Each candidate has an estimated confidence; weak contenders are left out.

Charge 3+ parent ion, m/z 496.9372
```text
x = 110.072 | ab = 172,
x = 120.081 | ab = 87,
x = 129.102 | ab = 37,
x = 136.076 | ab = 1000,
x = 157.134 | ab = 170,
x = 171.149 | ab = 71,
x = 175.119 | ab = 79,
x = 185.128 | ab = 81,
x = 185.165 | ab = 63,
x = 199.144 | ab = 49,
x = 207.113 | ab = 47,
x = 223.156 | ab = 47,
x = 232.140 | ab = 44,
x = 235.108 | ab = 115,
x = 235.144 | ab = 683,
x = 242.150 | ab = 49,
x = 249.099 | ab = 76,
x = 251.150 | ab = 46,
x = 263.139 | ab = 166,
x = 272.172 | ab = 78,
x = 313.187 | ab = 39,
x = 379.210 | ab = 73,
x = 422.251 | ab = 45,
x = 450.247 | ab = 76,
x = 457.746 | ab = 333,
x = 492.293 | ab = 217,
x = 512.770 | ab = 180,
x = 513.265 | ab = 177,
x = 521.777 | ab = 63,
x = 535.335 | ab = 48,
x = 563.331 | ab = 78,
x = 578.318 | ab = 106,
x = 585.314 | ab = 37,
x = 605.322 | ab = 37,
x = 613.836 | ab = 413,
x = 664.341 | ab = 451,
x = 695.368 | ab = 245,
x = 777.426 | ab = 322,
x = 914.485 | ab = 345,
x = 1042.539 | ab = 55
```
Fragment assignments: 175.119 is y1, 232.140 is y2, 379.210 is y3, 492.293 is y4, 664.341 is y6, 777.426 is y7, 914.485 is y8, 457.746 is y8 2+, 1042.539 is y9, 521.777 is y9 2+, 578.318 is y10 2+, 613.836 is y11 2+, 695.368 is y12 2+, 263.139 is b2, 512.770 is y9-H2O 2+, 513.265 is y9-NH3 2+, 605.322 is y11-NH3 2+, 235.144 is a2, 157.134 is internal AL-CO, 185.128 is internal AL, 207.113 is internal YA-CO, 223.156 is internal HL-CO, 235.108 is internal YA, 242.150 is internal LQ, 251.150 is internal HL, 313.187 is internal ALQ, 450.247 is internal ALQH, 110.072 is immonium H, 120.081 is immonium F, 136.076 is immonium Y
Candidate sequences:
  VYALQHLGDLFGR (0.99)
Modified residues: none | Monoisotopic mass: 1487.7885 Da | Intensity explained: 91% | Cleavages seen: 11 of 12 | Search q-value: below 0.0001 | Organism: Drosophila melanogaster | Order not shown by the fragments: G8-D9

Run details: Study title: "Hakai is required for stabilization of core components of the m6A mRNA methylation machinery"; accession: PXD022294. Material from Drosophila melanogaster was analysed. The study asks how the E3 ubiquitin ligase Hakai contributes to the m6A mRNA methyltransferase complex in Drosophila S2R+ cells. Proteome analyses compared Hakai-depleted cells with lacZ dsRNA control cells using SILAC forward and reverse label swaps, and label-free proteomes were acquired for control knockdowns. The sample: strain: S2R+; material: cells; genotype: control knockdown (lacZ dsRNA). Protein cleavage by trypsin. Fragmentation: HCD; instrument: Q Exactive Plus.